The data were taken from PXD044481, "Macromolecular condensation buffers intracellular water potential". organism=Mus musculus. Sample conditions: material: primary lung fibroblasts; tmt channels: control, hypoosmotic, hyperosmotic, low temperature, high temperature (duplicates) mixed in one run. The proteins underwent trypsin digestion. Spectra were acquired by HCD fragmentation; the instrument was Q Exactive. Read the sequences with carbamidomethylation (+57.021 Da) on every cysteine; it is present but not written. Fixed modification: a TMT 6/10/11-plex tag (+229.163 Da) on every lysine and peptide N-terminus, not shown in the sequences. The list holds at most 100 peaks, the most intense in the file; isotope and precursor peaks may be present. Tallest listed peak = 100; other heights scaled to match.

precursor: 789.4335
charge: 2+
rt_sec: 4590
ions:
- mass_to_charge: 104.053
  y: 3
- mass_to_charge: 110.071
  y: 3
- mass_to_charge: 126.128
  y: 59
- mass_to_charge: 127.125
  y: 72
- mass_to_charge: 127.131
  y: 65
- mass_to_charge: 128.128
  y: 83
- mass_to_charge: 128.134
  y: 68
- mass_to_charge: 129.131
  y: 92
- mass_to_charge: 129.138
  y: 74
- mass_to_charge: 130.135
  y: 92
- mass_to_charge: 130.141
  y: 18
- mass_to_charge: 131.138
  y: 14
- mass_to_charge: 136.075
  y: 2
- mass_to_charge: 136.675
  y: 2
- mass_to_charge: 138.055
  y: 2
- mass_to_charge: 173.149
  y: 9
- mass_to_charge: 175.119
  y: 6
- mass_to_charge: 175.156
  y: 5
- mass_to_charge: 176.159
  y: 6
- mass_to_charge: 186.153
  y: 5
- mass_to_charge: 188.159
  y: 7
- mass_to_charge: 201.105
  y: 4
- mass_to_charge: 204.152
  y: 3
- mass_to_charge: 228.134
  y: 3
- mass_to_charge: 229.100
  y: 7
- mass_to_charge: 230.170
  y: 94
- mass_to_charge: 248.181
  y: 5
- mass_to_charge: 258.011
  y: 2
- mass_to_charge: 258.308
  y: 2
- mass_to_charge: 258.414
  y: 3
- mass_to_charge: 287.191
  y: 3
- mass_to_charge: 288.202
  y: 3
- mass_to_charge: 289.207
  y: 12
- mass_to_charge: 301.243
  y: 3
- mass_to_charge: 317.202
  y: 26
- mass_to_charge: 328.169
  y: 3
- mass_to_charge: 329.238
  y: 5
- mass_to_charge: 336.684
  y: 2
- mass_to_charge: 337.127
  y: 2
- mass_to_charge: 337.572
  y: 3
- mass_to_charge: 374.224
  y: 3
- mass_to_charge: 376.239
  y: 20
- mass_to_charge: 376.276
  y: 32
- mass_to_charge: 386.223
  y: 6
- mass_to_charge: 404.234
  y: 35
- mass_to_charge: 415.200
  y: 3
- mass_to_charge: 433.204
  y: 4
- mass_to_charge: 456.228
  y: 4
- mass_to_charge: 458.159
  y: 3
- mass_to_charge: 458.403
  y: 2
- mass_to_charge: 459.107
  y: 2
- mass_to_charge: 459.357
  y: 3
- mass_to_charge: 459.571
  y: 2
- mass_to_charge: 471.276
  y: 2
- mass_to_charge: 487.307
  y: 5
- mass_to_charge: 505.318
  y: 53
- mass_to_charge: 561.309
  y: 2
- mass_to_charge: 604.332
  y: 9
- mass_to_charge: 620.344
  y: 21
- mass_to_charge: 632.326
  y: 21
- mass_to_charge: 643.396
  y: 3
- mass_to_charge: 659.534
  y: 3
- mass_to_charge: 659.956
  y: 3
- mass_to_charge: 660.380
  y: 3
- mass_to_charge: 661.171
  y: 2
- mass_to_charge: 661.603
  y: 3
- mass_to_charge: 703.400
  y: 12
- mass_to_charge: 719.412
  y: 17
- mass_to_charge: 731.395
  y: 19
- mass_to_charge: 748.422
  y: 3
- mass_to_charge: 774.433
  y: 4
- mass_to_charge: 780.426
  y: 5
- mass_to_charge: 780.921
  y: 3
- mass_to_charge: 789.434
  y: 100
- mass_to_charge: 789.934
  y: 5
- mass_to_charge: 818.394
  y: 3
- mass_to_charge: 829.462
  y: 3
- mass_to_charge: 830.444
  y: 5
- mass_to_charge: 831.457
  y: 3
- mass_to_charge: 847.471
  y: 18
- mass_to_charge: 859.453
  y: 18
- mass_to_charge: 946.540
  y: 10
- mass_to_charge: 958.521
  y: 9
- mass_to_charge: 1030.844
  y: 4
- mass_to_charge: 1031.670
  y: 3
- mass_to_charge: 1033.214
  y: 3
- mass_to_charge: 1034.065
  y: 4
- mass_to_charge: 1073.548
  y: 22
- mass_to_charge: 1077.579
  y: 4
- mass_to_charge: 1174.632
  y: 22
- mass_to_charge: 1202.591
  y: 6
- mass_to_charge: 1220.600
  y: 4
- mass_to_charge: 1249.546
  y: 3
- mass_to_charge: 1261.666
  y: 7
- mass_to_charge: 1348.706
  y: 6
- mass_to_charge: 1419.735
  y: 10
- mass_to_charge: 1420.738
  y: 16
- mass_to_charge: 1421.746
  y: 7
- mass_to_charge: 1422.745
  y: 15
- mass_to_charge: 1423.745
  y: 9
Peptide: SSPMVQVDEK (confidence 99%)
Modified residues: only the fixed ones | Molecular formula: C62[13C]8H118N14[15N]2O22S | Mass error: -0.8 ppm | Explained intensity: 85% | Cleavages seen: 9 of 9 | From protein: La-related protein 4 (Larp4, Q8BWW4) | Protein positions: 175-184 | Organism: Mus musculus | Measured neutral mass: 1576.852 Da
Peak labels: y1 376.276 | y2 505.318 | y3 620.344 | y4 719.412 | y5 847.471 | y6 946.540 | y7 1077.579 | y8 1174.632 | y9 1261.666 | b1 317.202 | b2 404.234 | b4 632.326 | b5 731.395 | b6 859.453 | b7 958.521 | b8 1073.548 | b9 1202.591 | y2-H2O 487.307 | y5-H2O 829.462 | y5-NH3 830.444 | b2-H2O 386.223 | a1 289.207 | a2 376.239 | a4 604.332 | a5 703.400 | a6 831.457 | p-H2O 2+ 780.426 | p 2+ 789.434 | internal PM-CO 201.105 | internal VQ 228.134 | internal PM 229.100 | internal PMV 328.169 | internal SPMV 415.200 | internal PMVQ 456.228 | imm M 104.053 | tag ion 230.170 | reporter 126.128 | reporter 127.125 | reporter 127.131 | reporter 128.128 | reporter 128.134 | reporter 129.131 | reporter 129.138 | reporter 130.135 | reporter 130.141 | reporter 131.138 | p-H2O 2+ 13C 780.921 | p 2+ 13C 789.934